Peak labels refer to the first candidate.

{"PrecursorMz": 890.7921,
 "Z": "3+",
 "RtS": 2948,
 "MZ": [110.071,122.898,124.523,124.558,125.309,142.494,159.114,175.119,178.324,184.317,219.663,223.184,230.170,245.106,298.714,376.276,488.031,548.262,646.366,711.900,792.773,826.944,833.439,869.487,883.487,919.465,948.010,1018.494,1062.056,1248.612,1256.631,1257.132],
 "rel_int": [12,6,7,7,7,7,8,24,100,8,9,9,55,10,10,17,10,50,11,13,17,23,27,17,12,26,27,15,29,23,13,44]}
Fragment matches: y(1) (175.119); whole tag (230.170); y(4) (548.262); b(7)²⁺ (646.366); b(8)²⁺ (711.900); b(10)²⁺ (826.944); b(5) (833.439); b(11)²⁺ (883.487); y(13)²⁺ (919.465); b(12)²⁺ (948.010); y(8) (1018.494); b(14)²⁺ (1062.056); y(10) (1248.612)
Candidates, best first:
1. MQK[+229.1629]TDK[+229.1629]TMTELEIDMNQR: highly likely
Calculated monoisotopic mass: 2669.3592 Da
Mass error: -1.8 ppm
Share of listed intensity explained: 51%
Cleavages seen: 8 of 17
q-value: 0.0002
Protein: Ubiquitin carboxyl-terminal hydrolase 5 (USP5, P45974)
Location: 286-303
Protein's organism: Homo sapiens
Observed mass: 2669.354 Da
Stretches of unproven order: M1-D5, K6-T7, T9-E10, I13-D14, M15-Q17

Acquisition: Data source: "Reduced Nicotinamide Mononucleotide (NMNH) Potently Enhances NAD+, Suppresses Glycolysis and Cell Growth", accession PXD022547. The biological source of the sample is Homo sapiens. Experimental condition: material: cultured cells. Proteins were proteolysed with trypsin. Precursors were fragmented using HCD; instrument: Orbitrap Fusion Lumos.